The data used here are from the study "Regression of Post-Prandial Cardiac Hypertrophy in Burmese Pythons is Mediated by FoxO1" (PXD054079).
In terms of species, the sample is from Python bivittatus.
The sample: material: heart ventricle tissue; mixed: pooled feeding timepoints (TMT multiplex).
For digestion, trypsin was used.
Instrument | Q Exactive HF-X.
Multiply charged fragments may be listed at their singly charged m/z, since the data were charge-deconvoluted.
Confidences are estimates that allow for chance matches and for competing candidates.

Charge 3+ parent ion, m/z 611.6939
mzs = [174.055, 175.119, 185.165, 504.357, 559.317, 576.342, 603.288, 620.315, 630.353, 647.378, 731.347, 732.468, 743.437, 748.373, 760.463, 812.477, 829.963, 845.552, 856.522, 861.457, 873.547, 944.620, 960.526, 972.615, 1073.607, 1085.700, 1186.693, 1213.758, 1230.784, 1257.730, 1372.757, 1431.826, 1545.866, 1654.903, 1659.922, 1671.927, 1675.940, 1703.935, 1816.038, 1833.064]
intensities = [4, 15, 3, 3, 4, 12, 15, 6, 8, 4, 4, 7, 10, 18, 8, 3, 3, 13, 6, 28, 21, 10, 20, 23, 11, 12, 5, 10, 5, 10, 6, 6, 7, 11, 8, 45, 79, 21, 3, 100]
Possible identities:
- (+304.21)-RDALLVIQW(+31.99)NIR | 90%
Molecular formula: C76[13C]7H138N22[15N]2O22
Precursor error: +0.3 ppm
Matched intensity: 68%
Cleavages seen: 11 of 11
Source protein: Myosin heavy chain, cardiac muscle isoform isoform X3 (LOC103050634, A0A9F2QWV4)
Protein positions: 898-909
Ion assignments: y(1) (175.12); y(4) (620.32); y(5) (748.37); y(6) (861.46); y(7) (960.53); y(8) (1073.61); y(9) (1186.69); y(10) (1257.73); y(11) (1372.76); b(2) (576.34); b(3) (647.38); b(4) (760.46); b(5) (873.55); b(6) (972.62); b(7) (1085.70); b(8) (1213.76); b(9) (1431.83); b(10) (1545.87); y(4)-NH3 (603.29); y(5)-NH3 (731.35); b(2)-NH3 (559.32); b(3)-NH3 (630.35); b(4)-NH3 (743.44); b(5)-NH3 (856.52); a(4) (732.47); a(5) (845.55); a(6) (944.62); parent (1833.06)